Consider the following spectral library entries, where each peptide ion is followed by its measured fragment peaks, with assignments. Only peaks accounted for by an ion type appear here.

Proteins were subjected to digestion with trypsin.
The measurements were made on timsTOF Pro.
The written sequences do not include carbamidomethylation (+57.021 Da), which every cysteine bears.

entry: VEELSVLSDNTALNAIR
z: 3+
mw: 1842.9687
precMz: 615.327
mz: [586.363,657.403,1056.530,872.491,358.159,473.280,758.454,540.265,855.477,987.523,854.486,639.331,558.277,657.337,1074.550,770.432,1187.640,857.460,740.427,229.116,259.090,427.741,471.245,678.367,359.238,330.163,271.174,494.256]
y: [100,94,45,45,40,38,37,24,14,14,13,13,12,12,11,8,7,7,6,6,6,6,6,6,5,5,5,5]
label: ["y5","y6","y10-H2O","y8","b3","y4","y7","b5-H2O","y8-NH3","y9","y8-H2O","b6-H2O","b5","b6","y10","b7","y11","b8","y7-H2O","b2","EE internal","y8-H2O++","b4","y13-H2O++","y3","a3","y2-NH3","y9++"]
Probability: 0.99

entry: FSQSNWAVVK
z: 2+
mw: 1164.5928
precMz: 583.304
mz: [803.438,459.197,416.289,602.364,931.500,716.405,914.469,1018.523,372.164,345.245,516.216,246.179,1001.518,785.439,1000.530,786.408]
y: [100,72,68,57,55,51,49,48,26,23,19,18,12,12,10,8]
label: ["y7","SNWA internal","y4","y5","y8","y6","y8-NH3","y9","NWA internal","y3","QSNW internal","y2","y9-NH3","y7-H2O","y9-H2O","y7-NH3"]
Probability: 0.99

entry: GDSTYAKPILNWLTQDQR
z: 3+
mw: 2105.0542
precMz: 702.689
mz: [647.307,760.391,946.466,546.256,1745.907,1511.829,692.369,1046.559,933.469,1160.595,577.222,438.269,629.290,524.194,683.866,595.240,567.241,915.463,343.125,410.694,723.335,515.273,242.074,303.179]
y: [100,56,19,16,14,13,10,8,7,7,6,6,6,6,6,6,5,5,4,4,4,4,4,3]
label: ["y5","y6","y7","y4","y14","y12","y11++","b10","b9","b11","b6-H2O","PILN internal","y5-H2O","b5","y11-NH3++","b6","a6","b9-H2O","b4-H2O","b8++","b7","b10-NH3++","b3-H2O","y2"]
Probability: 0.99

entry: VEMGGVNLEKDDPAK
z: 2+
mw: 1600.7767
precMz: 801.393
mz: [1601.774,687.337,1029.518,673.351,1287.575,678.821,545.254,430.227,315.201,1502.712,229.114,1242.635,622.315,564.793,621.818,915.473,593.302,1373.677,413.206,573.277,613.301,556.286,474.194]
y: [100,28,16,10,8,8,8,8,8,6,5,5,3,3,3,2,2,1,1,1,1,1,1]
label: ["precursor","y13++","y9","y6","b12","y13-NH3++","y5","y4","y3","y14","b2","y12","y12++ isotope","y10++","y12++","y8","y11++","y13","y4-NH3","b6","y12-NH3++","y10-NH3++","b5"]
Probability: 0.99